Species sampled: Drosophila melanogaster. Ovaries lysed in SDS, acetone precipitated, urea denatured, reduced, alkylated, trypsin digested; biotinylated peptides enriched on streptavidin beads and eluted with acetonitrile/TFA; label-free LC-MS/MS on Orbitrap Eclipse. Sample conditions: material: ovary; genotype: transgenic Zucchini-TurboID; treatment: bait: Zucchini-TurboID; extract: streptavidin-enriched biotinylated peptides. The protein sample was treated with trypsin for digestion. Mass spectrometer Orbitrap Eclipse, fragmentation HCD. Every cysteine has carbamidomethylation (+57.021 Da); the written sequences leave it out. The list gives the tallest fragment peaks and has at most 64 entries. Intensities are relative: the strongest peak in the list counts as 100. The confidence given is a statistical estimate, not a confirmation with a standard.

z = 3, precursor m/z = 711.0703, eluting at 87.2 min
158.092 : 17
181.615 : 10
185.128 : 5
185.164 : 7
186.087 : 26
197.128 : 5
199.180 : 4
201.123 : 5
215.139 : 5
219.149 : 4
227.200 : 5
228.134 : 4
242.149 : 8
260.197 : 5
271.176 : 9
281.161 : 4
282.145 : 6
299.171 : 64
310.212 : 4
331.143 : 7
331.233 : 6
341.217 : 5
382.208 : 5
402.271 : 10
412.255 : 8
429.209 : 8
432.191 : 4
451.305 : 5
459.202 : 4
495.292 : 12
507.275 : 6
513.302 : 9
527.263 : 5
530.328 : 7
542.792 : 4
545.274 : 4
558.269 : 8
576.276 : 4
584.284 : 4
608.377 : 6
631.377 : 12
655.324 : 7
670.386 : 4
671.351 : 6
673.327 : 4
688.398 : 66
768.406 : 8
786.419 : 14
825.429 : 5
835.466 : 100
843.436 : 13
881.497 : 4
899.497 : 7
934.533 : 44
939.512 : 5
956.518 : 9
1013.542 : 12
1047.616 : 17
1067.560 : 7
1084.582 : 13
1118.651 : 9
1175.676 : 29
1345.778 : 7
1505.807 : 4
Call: NAIITLCGIGALVFGTQAAIK
Estimated probability: 0.99
PTMs: only the fixed ones
Molecular formula: C96H163N25O27S
Theoretical neutral mass: 2130.1871 Da
Precursor mass error: +0.9 ppm
Protein: Proton-coupled amino acid transporter-like protein pathetic (path, Q9VT04)
Protein positions: 437-457
Taxon: Drosophila melanogaster
Observed mass: 2130.189 Da
Peak labels: 158.092 (a2), 185.128 (internal AI), 186.087 (b2), 197.128 (internal IT-H2O), 215.139 (internal IT), 228.134 (internal GIG), 242.149 (internal IGA), 260.197 (y2), 271.176 (a3), 281.161 (b3-H2O), 282.145 (b3-NH3), 299.171 (b3), 331.143 (internal LCG), 331.233 (y3), 341.217 (internal GALV), 402.271 (y4), 412.255 (b4), 432.191 (internal TLCG), 495.292 (b5-H2O), 513.302 (b5), 530.328 (y5), 608.377 (b6-H2O), 631.377 (y6), 670.386 (y7-H2O), 688.398 (y7), 768.406 (b7-H2O), 786.419 (b7), 825.429 (b8-H2O), 835.466 (y8), 843.436 (b8), 934.533 (y9), 956.518 (b9), 1013.542 (b10), 1047.616 (y10), 1067.560 (b11-NH3), 1084.582 (b11), 1118.651 (y11), 1175.676 (y12), 1345.778 (y14), 1505.807 (y15)